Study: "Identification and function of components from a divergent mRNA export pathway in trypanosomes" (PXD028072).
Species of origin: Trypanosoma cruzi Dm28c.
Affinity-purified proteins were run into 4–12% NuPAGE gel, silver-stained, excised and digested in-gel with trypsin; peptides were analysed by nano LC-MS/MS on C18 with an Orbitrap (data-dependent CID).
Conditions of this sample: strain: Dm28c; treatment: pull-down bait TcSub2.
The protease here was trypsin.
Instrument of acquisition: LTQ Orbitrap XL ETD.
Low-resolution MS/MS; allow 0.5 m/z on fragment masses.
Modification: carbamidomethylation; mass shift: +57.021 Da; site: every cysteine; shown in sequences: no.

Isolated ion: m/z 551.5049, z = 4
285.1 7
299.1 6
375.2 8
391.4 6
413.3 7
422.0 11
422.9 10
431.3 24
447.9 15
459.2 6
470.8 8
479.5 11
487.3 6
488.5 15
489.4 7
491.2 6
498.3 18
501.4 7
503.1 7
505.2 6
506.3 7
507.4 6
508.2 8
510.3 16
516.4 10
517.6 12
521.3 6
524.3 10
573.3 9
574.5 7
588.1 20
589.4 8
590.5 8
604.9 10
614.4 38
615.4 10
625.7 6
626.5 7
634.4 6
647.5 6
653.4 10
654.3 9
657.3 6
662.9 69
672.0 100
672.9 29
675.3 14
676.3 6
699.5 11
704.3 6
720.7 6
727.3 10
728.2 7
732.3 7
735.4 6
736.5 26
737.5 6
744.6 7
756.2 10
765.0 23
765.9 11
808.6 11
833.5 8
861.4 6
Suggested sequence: FHSSESGEDMTTLKDYVTR
Estimated probability: 99%
Competing matches: none close
PTMs: none
Mass error: +0.3 ppm
Bonds covered: 12 of 18
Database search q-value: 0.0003
Order not shown by the fragments: F1-H2, M10-T11, L13-K14, V17-R19
Interpreted peaks:
285.1  b2
375.2  y3
431.3  b8++ or a4
447.9  y7++
459.2  b4
498.3  y8++
521.3  y4-NH3
588.1  b5
604.9  b11++
614.4  y10++
653.4  y5
657.3  b6-H2O
662.9  y11-H2O++
672.0  y11++
675.3  b6
676.3  b6 M+1
732.3  b7
736.5  y12++
765.0  y13++
808.6  y14++
833.5  b15++
861.4  b8